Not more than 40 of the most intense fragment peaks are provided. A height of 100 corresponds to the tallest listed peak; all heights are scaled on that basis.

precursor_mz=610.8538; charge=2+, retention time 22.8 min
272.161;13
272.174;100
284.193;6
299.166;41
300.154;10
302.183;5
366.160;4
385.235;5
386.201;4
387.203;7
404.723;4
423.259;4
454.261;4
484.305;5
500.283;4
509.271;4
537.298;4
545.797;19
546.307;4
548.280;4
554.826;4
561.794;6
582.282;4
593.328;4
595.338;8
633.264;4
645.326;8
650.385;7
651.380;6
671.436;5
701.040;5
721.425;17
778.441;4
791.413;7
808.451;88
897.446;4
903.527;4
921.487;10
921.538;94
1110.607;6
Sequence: IWLSALNLYK - firm
Mods: none; Molecular formula: C60H93N13O14; Theoretical neutral mass: 1219.6965 Da; Precursor error: -2.8 ppm; Matched intensity: 67%; Bonds covered: 6 of 9; Protein match: Lanosterol synthase ERG7 (ERG7, P38604); Protein positions: 197-206; Observed mass: 1219.693 Da; Residues whose order the peaks leave open: I1-W2, L8-K10
Identified fragments: 272.174 (a2), 921.538 (y8), 808.451 (y7), 545.797 (y9-NH3++), 721.425 (y6), 272.161 (int LSA), 650.385 (y5), 387.203 (int WLS), 423.259 (y3), 537.298 (y4), 500.283 (b4), 903.527 (y8-H2O), 386.201 (int SALN)

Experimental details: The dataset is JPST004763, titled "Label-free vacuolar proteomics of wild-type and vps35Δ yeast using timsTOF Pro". Organism: Saccharomyces cerevisiae. Proteins were cut into peptides with trypsin. MS instrument: timsTOF Pro.